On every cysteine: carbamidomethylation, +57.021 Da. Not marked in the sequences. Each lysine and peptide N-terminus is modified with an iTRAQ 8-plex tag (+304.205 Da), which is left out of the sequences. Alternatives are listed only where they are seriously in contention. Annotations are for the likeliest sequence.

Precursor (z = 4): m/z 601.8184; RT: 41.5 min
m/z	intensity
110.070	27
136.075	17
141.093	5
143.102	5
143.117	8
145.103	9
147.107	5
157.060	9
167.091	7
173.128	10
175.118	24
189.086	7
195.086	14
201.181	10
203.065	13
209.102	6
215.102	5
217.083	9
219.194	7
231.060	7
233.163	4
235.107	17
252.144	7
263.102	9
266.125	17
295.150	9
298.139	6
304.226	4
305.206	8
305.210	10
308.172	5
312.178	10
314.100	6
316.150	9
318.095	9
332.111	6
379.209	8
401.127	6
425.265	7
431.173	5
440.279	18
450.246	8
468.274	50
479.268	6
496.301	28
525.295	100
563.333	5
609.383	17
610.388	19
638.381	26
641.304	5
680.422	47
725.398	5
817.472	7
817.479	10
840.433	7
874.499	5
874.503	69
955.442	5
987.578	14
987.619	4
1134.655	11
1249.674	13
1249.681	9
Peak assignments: 110.070 H immonium; 136.075 Y immonium; 167.091 internal-GH-CO; 175.118 y1; 189.086 internal-DT-CO; 195.086 internal-GH; 203.065 internal-SD; 209.102 internal-HA; 215.102 internal-VD; 217.083 internal-DT; 231.060 internal-DD; 235.107 internal-DF-CO; 263.102 internal-DF; 266.125 internal-GHA; 295.150 y2-NH3; 298.139 internal-LSD-H2O; 305.210 cleaved tag; 308.172 internal-IGH; 312.178 y2; 314.100 internal-DDT-H2O; 316.150 internal-LSD; 318.095 internal-SDD; 332.111 internal-DDT; 379.209 internal-IGHA; 425.265 y3; 440.279 a1; 450.246 y12(3+); 468.274 b1; 479.268 y4-NH3; 496.301 y4; 525.295 b2; 609.383 y5; 610.388 a3; 638.381 b3; 680.422 y6; 725.398 y13(2+); 817.479 y7; 840.433 b5; 874.499 y8; 987.578 y9; 1134.655 y10; 1249.681 y11
Proposed sequence: YGLSDDTVDFIGHAIALHR - 99%
Modified residues: only the fixed ones
Formula: C101[13C]7H166N29[15N]O32
Calculated mass: 2403.2490 Da
Precursor mass error: -1.9 ppm
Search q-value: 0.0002
Residues the ladder does not order: S4-D5

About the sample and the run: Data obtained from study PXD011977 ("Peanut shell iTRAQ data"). The sample was obtained from Arachis hypogaea. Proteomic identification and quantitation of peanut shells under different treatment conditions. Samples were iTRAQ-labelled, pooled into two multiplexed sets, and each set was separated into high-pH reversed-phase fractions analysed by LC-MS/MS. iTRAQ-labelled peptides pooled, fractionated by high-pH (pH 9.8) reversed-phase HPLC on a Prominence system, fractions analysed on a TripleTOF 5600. Experimental condition: run type: fraction series; material: shell; extract: high-pH reversed-phase peptide fraction; itraq channels: mixed treatment conditions. Protease: trypsin. Acquisition instrument: TripleTOF 5600.